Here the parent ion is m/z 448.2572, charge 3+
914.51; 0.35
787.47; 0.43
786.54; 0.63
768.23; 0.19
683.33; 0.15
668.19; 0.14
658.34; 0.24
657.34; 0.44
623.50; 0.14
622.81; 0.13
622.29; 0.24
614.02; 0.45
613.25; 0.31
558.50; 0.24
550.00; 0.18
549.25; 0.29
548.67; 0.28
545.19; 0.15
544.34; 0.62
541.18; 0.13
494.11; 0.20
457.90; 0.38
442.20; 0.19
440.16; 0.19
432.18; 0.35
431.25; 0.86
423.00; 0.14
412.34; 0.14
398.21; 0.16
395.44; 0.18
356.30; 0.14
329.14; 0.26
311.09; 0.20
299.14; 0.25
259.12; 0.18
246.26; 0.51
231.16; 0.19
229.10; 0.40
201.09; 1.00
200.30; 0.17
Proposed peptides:
1. VEEAKELIGQVK	firm, 99%
Calculated mass: 1341.7504 Da | Error: -0.5 ppm | Share of listed intensity explained: 60% | Bonds covered: 8 of 11 | Observed mass: 1341.750 Da | Order not shown by the fragments: E3-A4, G9-Q10, V11-K12
Labelled peaks: {"201.09": "a2+", "229.10": "b2+", "246.26": "y2+", "329.14": "y6++", "356.30": "y3-H2O+", "431.25": "y4+", "432.18": "y4+ isotope", "442.20": "parent-H2O+++", "457.90": "y8++", "544.34": "y5+", "545.19": "y5+ isotope", "549.25": "b10++", "622.29": "y11++", "657.34": "y6+", "658.34": "y6+ isotope", "786.54": "y7+", "914.51": "y8+"}

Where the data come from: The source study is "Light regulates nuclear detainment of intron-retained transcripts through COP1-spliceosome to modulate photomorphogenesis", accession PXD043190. Species of origin: Arabidopsis thaliana. Sample conditions: genotype: DCS5 overexpression (YFP tag); treatment: immunoprecipitation bait DCS5 (YFP tag). Cleavage enzyme: trypsin. Instrument: Orbitrap Fusion (fragmentation by HCD). Fragment tolerance: 0.5 m/z.